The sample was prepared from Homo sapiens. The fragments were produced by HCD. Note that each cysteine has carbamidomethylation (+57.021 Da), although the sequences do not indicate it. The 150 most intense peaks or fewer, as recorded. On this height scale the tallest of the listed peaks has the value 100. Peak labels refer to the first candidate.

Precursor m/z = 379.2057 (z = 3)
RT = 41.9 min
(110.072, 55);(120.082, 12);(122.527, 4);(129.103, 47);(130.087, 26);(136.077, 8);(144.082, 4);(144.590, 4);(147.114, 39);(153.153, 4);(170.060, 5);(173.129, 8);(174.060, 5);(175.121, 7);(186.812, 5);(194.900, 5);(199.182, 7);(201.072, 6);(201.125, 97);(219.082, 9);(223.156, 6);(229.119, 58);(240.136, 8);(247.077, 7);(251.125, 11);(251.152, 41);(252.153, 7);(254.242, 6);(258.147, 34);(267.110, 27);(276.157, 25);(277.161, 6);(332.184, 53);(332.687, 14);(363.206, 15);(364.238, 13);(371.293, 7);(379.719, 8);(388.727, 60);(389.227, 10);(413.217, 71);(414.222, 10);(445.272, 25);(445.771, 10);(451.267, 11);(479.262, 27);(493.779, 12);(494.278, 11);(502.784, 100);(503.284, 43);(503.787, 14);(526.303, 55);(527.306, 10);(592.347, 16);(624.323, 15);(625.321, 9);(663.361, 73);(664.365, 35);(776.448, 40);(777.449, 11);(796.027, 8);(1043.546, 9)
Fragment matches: y8^2+ 502.784 | internal-DL-CO 201.125 | y5 663.361 | y3 413.217 | y6^2+ 388.727 | internal-DL 229.119 | imm(H) 110.072 | y4 526.303 | y5^2+ 332.184 | y1-H2O 129.103 | y8^2+ 13C 503.284 | internal-LH 251.152 | y6 776.448 | y1 147.114 | y5 13C 664.365 | y2-H2O 258.147 | internal-DLLH 479.262 | internal-HE 267.110 | y1-NH3 130.087 | y7^2+ 445.272 | y2 276.157 | y5^2+ 13C 332.687 | y8^2+ 13C2 503.787 | internal-LLH 364.238 | y8-H2O^2+ 493.779 | y6 13C 777.449 | y8-H2O^2+ 13C 494.278 | y3 13C 414.222 | y7^2+ 13C 445.771 | y6^2+ 13C 389.227 | y4 13C 527.306 | a2 219.082 | b2 247.077 | internal-LH 13C 252.153 | internal-LH-CO 223.156 | y2 13C 277.161
ID: MDLLHLHEK (secure)
PTMs: none | Theoretical neutral mass: 1134.5856 Da | Backbone bonds with an ion: 8 of 8 | From protein: Poly(A)-specific ribonuclease PNLDC1 (PNLDC1, Q8NA58) | Precursor neutral mass: 1134.595 Da | Residues whose order the peaks leave open: none